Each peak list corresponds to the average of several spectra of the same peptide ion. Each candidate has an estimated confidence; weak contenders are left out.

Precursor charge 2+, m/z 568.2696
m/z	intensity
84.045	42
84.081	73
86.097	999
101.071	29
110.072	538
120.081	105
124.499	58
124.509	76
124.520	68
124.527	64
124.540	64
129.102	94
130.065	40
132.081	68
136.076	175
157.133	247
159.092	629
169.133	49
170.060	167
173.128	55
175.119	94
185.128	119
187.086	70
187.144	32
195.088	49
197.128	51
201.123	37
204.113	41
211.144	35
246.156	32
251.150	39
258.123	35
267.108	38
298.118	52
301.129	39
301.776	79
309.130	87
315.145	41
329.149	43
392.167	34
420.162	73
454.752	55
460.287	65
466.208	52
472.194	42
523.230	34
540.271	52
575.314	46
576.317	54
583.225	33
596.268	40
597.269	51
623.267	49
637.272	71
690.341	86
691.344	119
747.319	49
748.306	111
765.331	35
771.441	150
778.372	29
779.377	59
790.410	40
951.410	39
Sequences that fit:
* LAWQNGHYF | firm, 99%
Mods: none; Chemical formula: C55H70N14O13; Matched intensity: 58%; Cleavages seen: 6 of 8; Taxon: Escherichia coli; Residues whose order the peaks leave open: L1-A2, Y8-F9
Assigned peaks: 329.149 y2, 466.208 y3, 523.230 y4, 637.272 y5, 765.331 y6, 951.410 y7, 185.128 b2, 748.306 y6-NH3, 157.133 a2, 195.088 int(GH), 258.123 int(AW), 301.129 int(HY), 309.130 int(NGH), 315.145 int(WQ), 472.194 int(NGHY), 84.045 imm. Q-NH3, 86.097 imm. L/I, 101.071 imm. Q, 110.072 imm. H, 120.081 imm. F, 136.076 imm. Y, 159.092 imm. W

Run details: Material from Escherichia coli was analysed. The technique used to fragment the peptides was HCD.